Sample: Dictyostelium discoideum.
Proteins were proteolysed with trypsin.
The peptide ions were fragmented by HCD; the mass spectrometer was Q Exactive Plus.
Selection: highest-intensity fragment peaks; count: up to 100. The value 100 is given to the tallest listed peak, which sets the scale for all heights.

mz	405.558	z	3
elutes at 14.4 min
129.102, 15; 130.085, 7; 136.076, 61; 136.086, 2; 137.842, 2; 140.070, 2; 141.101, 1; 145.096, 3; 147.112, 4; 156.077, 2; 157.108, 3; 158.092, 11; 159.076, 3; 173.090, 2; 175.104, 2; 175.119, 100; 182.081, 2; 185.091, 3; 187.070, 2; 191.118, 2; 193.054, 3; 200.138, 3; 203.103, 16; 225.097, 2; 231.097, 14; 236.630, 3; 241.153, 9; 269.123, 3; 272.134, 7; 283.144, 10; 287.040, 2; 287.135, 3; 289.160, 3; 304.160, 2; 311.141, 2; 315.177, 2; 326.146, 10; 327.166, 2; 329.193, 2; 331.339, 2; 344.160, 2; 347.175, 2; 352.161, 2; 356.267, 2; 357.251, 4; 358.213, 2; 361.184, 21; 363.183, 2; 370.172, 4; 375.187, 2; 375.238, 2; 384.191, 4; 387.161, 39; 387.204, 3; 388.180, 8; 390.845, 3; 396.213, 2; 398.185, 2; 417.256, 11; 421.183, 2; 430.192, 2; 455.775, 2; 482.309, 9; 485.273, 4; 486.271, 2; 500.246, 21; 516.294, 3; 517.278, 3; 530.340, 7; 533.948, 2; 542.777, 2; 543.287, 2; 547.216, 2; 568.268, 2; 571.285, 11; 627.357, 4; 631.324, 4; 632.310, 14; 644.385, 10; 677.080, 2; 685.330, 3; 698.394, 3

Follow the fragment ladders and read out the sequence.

For precursor m/z 405.558 and charge 3+: neutral mass 1213.652 Da.

We read the y series from the C-terminus, starting from water plus a proton (19.018):
y1 147.112: +128.094 = K
y3 417.256: +270.144 = a gap that may be N + R (this step gives no order)
y4 530.340: +113.084 = L/I
y5 644.385: +114.045 = N
Difference between MH+ and the last y ion: 570.27 = a gap (residues unknown)

From a start of one proton (1.007), the b ions read from the N-terminal end:
b2 272.134: +271.127 = a gap that may be D + R (this step gives no order)
b3 387.161: +115.027 = D
b4 500.246: +113.085 = L/I
b5 571.285: +71.039 = A
b6 685.330: +114.045 = N

The steps fix <gap 271.127>DLANL<gap 270.144>K, where a mass stands for residues that they leave open. I and L are not distinguished.

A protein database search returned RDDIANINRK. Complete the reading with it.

The gap of 271.127 is RD, calculated 271.128.
The gap of 270.144 is NR, calculated 270.144.
Total: 1213.653 Da calculated, 1213.652 Da from the precursor.

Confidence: 99%
Labelled peaks:
| m/z | ion |
|---|---|
| 129.102 | y1-H2O |
| 130.085 | y1-NH3 |
| 147.112 | y1 |
| 272.134 | b2 |
| 358.213 | y6^2 |
| 387.161 | b3 |
| 417.256 | y3 |
| 500.246 | b4 |
| 530.340 | y4 |
| 543.287 | a5 |
| 571.285 | b5 |
| 627.357 | y5-NH3 |
| 644.385 | y5 |
| 685.330 | b6 |
| 698.394 | y6-NH3 |